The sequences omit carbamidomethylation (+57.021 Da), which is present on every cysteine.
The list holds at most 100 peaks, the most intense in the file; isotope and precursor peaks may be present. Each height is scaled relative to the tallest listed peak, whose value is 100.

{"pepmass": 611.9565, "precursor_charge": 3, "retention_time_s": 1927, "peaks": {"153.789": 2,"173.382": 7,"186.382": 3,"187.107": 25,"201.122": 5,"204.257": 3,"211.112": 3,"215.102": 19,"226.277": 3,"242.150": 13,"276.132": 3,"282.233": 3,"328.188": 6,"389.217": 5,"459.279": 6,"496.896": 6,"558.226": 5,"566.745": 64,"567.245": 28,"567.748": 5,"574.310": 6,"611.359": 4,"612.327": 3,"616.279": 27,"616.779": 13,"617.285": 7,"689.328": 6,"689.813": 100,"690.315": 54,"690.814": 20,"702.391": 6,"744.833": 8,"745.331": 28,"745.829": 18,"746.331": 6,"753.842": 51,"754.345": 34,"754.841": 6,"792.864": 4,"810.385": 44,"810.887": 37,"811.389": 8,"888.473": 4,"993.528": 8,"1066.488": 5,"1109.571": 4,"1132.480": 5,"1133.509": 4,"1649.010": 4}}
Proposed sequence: DVLQFVPCADDDAGRR (99%)
Mass error: +0.1 ppm | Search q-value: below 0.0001 | Protein match: L-glutamate gamma-semialdehyde dehydrogenase (rocA1, A0A0D8FXG3) | Location: 692-707 | Taxon: Ferrimicrobium acidiphilum | Neutral mass: 1832.848 Da | Stretches of unproven order: D1-V2, P7-D10, A13-R16
Annotated peaks:
a2: 187.107
b2: 215.102
int LQ: 242.150
b3: 328.188
int LQF: 389.217
y4: 459.279
y10-NH3^2+: 558.226
y10^2+: 566.745
y10^2+ M+1: 567.245
y10^2+ M+2: 567.748
y5: 574.310
y11^2+: 616.279
y11^2+ M+1: 616.779
y11^2+ M+2: 617.285
y6: 689.328
y12^2+: 689.813
y12^2+ M+1: 690.315
y12^2+ M+2: 690.814
y13-H2O^2+: 744.833
y13-NH3^2+: 745.331
y13-NH3^2+ M+1: 745.829
y13-NH3^2+ M+2: 746.331
y13^2+: 753.842
y13^2+ M+1: 754.345
y13^2+ M+2: 754.841
y14^2+: 810.385
y14^2+ M+1: 810.887
y14^2+ M+2: 811.389
y10: 1132.480

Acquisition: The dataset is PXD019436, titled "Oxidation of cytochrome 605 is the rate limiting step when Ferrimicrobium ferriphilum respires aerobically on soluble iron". Organism(s): Ferrimicrobium acidiphilum DSM 19497. Conditions of this sample: strain: DSM 19497; material: cells. Proteins were cut into peptides with trypsin. Spectra from Orbitrap Fusion, fragmentation method HCD.